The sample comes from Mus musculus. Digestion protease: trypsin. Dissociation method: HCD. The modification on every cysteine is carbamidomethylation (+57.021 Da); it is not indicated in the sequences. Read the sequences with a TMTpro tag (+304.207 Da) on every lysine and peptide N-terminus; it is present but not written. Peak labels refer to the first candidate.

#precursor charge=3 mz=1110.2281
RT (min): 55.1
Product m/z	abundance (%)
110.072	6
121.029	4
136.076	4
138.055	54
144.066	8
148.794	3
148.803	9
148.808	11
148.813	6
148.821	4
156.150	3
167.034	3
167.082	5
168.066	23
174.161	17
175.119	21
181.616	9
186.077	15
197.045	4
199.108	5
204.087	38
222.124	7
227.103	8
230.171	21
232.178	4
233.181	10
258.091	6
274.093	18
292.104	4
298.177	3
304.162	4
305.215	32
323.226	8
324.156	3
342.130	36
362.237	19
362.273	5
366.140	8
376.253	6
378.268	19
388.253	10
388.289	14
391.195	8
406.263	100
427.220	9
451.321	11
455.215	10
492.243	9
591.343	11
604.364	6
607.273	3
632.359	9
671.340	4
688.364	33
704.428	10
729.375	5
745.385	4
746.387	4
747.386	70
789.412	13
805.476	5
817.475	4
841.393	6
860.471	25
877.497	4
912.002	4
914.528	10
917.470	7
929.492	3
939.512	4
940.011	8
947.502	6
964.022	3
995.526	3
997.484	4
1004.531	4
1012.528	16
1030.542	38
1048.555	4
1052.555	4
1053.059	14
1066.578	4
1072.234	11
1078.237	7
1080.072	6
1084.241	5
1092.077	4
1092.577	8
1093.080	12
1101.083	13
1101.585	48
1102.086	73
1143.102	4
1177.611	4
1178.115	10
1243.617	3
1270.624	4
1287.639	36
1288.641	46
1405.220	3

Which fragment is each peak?
y1 +R at 175.119, y2 +E at 304.162, y3 +S at 391.195, y4 +T at 492.243, y6 +PV at 688.364, y7 +T at 789.412, y8 +Q at 917.470, y11 +PCL at 1287.639, y14++ +GTK at 939.512, y16++ +PE at 1052.555, y17++ +P at 1101.083, b1 +T at 406.263, b3 +PE at 632.359, b4 +D at 747.386, b5 +I at 860.471, b6 +S at 947.502, y6-NH3 at 671.340, y15-NH3++ at 995.526, y17-H2O++ at 1092.077, y17-NH3++ at 1092.577, b4-H2O at 729.375, b6-H2O at 929.492, a1 at 378.268, a3 at 604.364, int TPV at 298.177, int PPE at 324.156, int PED at 342.130, int PEDI at 455.215, int PEGTK at 817.475, int PPEGTK at 914.528, cleaved tag at 305.215, y14++ 13C at 940.011, y17-NH3++ 13C at 1093.080, y11 13C at 1288.641

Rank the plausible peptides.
{"TPEDIST[+79.9663]PPEGTKPCLQTPVTSER": "confident"}

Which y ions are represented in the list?
y1, y2, y3, y4, y6, y7, y8, y11, y14, y16 and y17.

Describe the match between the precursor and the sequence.
Calculated m/z 1110.2258 implies an error of +2.1 ppm.

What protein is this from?
Ankyrin-2 (Ank2, Q8C8R3), residues 3739 to 3762.

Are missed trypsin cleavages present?
There are none.